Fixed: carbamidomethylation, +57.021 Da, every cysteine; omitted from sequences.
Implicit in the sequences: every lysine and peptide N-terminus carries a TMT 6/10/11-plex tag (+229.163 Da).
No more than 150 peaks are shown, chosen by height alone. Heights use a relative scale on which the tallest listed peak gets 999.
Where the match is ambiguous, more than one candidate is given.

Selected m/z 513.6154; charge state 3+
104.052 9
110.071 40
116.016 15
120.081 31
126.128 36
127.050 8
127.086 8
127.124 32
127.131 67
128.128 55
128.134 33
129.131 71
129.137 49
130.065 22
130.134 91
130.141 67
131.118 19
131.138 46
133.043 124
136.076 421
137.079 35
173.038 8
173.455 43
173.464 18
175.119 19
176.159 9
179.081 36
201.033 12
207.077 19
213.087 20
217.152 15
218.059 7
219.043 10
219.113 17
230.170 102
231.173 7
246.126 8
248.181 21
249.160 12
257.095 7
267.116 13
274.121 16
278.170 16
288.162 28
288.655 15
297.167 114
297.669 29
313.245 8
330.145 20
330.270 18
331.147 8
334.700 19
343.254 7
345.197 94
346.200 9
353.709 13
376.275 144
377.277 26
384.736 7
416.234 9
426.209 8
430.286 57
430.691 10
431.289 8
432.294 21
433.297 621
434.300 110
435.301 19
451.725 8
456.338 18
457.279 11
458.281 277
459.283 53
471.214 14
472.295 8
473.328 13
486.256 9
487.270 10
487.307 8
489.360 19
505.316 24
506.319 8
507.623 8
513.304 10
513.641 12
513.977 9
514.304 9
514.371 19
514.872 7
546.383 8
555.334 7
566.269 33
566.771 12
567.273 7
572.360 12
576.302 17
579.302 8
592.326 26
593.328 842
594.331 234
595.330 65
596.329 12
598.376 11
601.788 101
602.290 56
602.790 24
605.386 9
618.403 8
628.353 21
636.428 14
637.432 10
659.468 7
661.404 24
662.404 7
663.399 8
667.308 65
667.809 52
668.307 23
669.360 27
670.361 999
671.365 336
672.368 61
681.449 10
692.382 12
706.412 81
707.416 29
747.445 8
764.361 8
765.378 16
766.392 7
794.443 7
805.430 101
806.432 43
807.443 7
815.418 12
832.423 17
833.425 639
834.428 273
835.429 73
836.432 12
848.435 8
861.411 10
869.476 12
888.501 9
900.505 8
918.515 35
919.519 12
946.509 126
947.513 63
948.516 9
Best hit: DIPDYLCGK
Probability: 99%
Alternative assignments: none
PTMs: only the fixed ones; Chemical formula: C63[13C]8H113N13[15N]2O20S; Calculated mass: 1537.8216 Da; Source protein: E3 ubiquitin-protein ligase CHIP (STUB1, Q9UNE7); Species: Homo sapiens; Neutral mass: 1537.824 Da
Assigned peaks:
* 376.275 = y1+
* 433.297 = y2+
* 217.152 = y2++
* 593.328 = y3+
* 297.167 = y3++
* 706.412 = y4+
* 353.709 = y4++
* 869.476 = y5+
* 345.197 = b1+
* 458.281 = b2+
* 555.334 = b3+
* 670.361 = b4+
* 833.425 = b5+
* 946.509 = b6+
* 576.302 = y3-NH3+
* 288.655 = y3-NH3++
* 815.418 = b5-H2O+
* 430.286 = a2+
* 805.430 = a5+
* 918.515 = a6+
* 213.087 = internal PD
* 218.059 = internal CG
* 246.126 = internal LC-CO
* 274.121 = internal LC
* 133.043 = imm C(cam)
* 136.076 = imm Y
* 230.170 = intact tag
* 126.128 = tag reporter
* 127.124 = tag reporter
* 127.131 = tag reporter
* 128.128 = tag reporter
* 128.134 = tag reporter
* 129.131 = tag reporter
* 129.137 = tag reporter
* 130.134 = tag reporter
* 130.141 = tag reporter
* 131.138 = tag reporter
* 137.079 = imm Y iso1
* 231.173 = intact tag iso1
* 297.669 = y3++ iso1
* 346.200 = b1+ iso1
* 377.277 = y1+ iso1
* 431.289 = a2+ iso1
* 434.300 = y2+ iso1
* 435.301 = y2+ iso2
* 459.283 = b2+ iso1
* 594.331 = y3+ iso1
* 595.330 = y3+ iso2
* 596.329 = y3+ iso3
* 671.365 = b4+ iso1
* 672.368 = b4+ iso2
* 707.416 = y4+ iso1
* 806.432 = a5+ iso1
* 807.443 = a5+ iso2
* 834.428 = b5+ iso1
* 835.429 = b5+ iso2
* 836.432 = b5+ iso3
* 919.519 = a6+ iso1
* 947.513 = b6+ iso1
* 948.516 = b6+ iso2

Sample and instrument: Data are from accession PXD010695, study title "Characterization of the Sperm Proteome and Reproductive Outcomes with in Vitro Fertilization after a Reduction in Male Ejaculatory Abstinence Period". The sample derives from Homo sapiens. The sample: material: sperm from semen; clinical group: normal. Proteolysis was carried out with trypsin. Fragment spectra were generated by HCD and measured on Orbitrap Fusion.